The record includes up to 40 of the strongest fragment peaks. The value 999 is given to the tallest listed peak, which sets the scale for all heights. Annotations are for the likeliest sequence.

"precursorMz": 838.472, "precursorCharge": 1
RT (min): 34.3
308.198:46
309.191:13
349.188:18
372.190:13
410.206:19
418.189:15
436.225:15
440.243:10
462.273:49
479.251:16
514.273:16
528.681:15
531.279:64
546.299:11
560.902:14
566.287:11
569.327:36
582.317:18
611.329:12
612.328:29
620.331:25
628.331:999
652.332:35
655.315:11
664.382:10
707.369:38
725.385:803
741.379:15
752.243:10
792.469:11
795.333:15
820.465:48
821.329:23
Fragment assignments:
ion	m/z
y6	628.331
y7	725.385
y5	531.279
parent-H2O	820.465
b3	308.198
b7	707.369
int. PPQS	410.206
Peptide call: IPPPQSSL (55%); else IPPPGGTSL (35%)
Observed mass: 837.465 Da

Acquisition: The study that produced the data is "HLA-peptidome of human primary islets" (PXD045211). The sample was sourced from Homo sapiens. The study asks how interferon-alpha changes the HLA class I peptide repertoire presented by pancreatic beta cells, relevant to type 1 diabetes. This dataset holds the validation arm: HLA-I-bound peptides eluted from untreated primary human islet preparations from two non-diabetic donors, each injected twice. Conditions of this sample: material: pancreatic islets; clinical group: non-diabetic donor; treatment: none (untreated); extract: HLA class I-bound peptides (W6/32 immunoprecipitation). Proteolytic digestion was not part of the sample preparation. Spectra from timsTOF SCP.